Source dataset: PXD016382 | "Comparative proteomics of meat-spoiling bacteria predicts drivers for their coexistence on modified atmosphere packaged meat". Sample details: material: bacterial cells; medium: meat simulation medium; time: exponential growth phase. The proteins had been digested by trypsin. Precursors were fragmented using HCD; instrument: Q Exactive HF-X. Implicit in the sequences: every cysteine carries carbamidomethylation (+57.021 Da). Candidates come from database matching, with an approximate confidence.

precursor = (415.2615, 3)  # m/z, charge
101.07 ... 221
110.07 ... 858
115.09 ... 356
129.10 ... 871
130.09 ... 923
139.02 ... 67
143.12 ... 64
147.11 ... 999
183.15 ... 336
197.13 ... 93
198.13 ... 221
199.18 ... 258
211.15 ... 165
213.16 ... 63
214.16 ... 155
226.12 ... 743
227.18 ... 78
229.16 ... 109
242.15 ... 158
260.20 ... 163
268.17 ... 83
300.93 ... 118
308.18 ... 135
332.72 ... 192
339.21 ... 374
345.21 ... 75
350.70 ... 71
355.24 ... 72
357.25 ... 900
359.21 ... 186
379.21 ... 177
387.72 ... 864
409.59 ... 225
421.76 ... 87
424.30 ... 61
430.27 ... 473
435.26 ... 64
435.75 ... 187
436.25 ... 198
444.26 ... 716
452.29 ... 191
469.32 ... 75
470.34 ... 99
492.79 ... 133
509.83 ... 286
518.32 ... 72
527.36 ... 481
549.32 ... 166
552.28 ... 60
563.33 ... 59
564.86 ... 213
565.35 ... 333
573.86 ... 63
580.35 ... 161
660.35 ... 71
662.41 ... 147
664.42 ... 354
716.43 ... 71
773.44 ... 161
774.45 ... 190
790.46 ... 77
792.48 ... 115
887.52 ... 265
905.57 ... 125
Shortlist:
1. PQLIQHGLPLK (0.99)
Chemical formula: C58H98N16O14
Share of listed intensity explained: 81%
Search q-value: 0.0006
Source protein: Pyruvate dehydrogenase E1 component subunit alpha (pdhA, A0A2R8A0V9)
Species: Carnobacterium divergens
Residues whose order the peaks leave open: none
Ions assigned: {"y1": 147.11, "y2": 260.20, "y3": 357.25, "y4": 470.34, "y5": 527.36, "y6": 664.42, "y6^2": 332.72, "y7": 792.48, "y8": 905.57, "y9^2": 509.83, "y10^2": 573.86, "b2": 226.12, "b3": 339.21, "b4": 452.29, "b5": 580.35, "b6^2": 359.21, "b7^2": 387.72, "b8": 887.52, "b8^2": 444.26, "b9^2": 492.79, "y1-H2O": 129.10, "y1-NH3": 130.09, "y10-NH3^2": 565.35, "b4-NH3": 435.26, "b5-NH3": 563.33, "b6-NH3^2": 350.70, "b7-NH3^2": 379.21, "b8-NH3^2": 435.75, "a2": 198.13, "a4": 424.30, "parent-NH3^3": 409.59, "internal LP-CO": 183.15, "internal LI-CO": 199.18, "internal LP": 211.15, "internal QL-CO": 214.16, "internal LI": 227.18, "internal QL": 242.15, "internal GLP": 268.17, "internal HGL": 308.18, "internal QLI": 355.24, "imm Q": 101.07, "imm H": 110.07}